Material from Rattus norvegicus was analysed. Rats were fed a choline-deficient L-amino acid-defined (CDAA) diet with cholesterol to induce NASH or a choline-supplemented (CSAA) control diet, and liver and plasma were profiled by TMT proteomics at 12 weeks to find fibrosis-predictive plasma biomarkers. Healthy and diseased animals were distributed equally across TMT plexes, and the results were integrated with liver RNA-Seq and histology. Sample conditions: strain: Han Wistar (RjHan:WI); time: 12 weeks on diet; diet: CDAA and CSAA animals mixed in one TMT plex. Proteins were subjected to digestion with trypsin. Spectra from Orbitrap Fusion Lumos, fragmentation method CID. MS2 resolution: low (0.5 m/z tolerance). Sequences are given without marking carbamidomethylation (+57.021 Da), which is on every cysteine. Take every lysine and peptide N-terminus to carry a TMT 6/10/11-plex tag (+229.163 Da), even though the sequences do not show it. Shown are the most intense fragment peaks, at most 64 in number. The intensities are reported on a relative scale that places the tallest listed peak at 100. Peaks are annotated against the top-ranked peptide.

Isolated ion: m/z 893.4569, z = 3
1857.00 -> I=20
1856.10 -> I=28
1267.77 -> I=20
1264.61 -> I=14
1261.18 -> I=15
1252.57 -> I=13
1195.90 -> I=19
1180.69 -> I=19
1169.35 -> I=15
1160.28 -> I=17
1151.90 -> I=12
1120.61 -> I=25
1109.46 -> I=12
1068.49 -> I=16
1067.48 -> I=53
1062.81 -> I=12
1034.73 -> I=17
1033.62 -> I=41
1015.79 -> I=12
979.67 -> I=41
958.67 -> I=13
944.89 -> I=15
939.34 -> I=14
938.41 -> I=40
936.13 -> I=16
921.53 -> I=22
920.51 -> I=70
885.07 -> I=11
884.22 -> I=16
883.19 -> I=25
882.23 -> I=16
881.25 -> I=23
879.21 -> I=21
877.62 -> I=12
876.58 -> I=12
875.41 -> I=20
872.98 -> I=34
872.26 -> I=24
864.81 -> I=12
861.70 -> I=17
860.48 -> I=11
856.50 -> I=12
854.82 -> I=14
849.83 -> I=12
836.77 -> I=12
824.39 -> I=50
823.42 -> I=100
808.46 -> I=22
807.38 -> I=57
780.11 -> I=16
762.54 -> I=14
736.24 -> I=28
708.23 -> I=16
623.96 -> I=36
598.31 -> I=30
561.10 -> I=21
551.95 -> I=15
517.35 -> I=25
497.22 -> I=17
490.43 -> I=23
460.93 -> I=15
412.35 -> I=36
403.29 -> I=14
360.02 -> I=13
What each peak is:
- y4, 497.22
- y5, 598.31
- y7, 823.42
- y7++, 412.35
- y8, 938.41
- y9, 1067.48
- y10, 1180.69
- y13++, 736.24
- y14++, 780.11
- b5, 807.38
- b6, 920.51
- b7, 1033.62
- b7++, 517.35
- b8, 1120.61
- b10, 1264.61
- b19++, 1160.28
- b20++, 1195.90
- b21++, 1252.57
- b6++ or y8-H2O++, 460.93
- b5 M+1, 808.46
- y7 M+1, 824.39
- b6 M+1, 921.53
- y8 M+1, 939.34
- b7 M+1, 1034.73
- y9 M+1, 1068.49
Sequence: LYETALLSSGFSLEDPQTHANR
Confidence: 99%
Modifications: only the fixed ones; Formula: C115[13C]4H185N30[15N]O39; Theoretical neutral mass: 2677.3550 Da; Share of listed intensity explained: 53%; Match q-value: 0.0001; Precursor neutral mass: 2677.349 Da